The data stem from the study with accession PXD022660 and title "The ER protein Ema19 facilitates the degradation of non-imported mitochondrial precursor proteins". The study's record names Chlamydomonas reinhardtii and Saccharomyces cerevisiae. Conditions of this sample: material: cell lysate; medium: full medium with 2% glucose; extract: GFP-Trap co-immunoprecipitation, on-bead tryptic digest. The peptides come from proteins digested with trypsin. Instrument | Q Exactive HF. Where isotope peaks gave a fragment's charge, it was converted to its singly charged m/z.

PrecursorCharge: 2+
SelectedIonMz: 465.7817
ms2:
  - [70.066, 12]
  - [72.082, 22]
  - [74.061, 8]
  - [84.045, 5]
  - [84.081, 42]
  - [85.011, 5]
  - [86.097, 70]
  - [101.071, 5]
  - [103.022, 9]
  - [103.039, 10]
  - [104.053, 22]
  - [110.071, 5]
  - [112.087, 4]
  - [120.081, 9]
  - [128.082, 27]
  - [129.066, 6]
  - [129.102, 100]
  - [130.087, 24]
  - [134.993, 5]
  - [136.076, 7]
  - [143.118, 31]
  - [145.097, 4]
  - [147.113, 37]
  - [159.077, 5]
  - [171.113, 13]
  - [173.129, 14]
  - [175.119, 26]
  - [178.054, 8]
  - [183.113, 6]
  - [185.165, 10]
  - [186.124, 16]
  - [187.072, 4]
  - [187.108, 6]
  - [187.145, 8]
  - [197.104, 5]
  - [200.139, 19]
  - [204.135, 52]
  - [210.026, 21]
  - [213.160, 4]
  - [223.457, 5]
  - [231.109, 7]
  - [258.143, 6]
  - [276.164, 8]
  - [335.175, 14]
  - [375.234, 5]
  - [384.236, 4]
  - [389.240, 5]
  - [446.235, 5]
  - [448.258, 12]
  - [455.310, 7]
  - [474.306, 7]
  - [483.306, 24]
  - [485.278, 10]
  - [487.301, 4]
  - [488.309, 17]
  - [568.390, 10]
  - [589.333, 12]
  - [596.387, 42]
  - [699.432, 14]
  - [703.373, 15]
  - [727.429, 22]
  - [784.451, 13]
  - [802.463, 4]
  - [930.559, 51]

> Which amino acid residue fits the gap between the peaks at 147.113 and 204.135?
With a residue mass of 57.021, glycine (G) matches the gap of 57.022.

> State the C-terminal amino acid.
K (lysine).

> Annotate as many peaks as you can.
147.113: y1
204.135: y2
335.175: y3
448.258: y4
384.236: b4
483.306: b5
596.387: b6
727.429: b7
784.451: b8
129.102: y1-H2O
130.087: y1-NH3
186.124: y2-H2O
187.108: y2-NH3
197.104: b2-NH3
455.310: a5
568.390: a6
699.432: a7
930.559: precursor
72.082: imm(V)
84.081: imm(K-NH3)
86.097: imm(L/I)
104.053: imm(M)
112.087: imm(R-NH3)

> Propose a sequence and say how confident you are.
GRAVVLMGK - firm, 99%

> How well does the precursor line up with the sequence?
The m/z should be 465.7813 in theory, so the error is +0.8 ppm.

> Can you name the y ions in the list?
y1, y2, y3 and y4.

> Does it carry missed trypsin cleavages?
Missed after R2; count 1.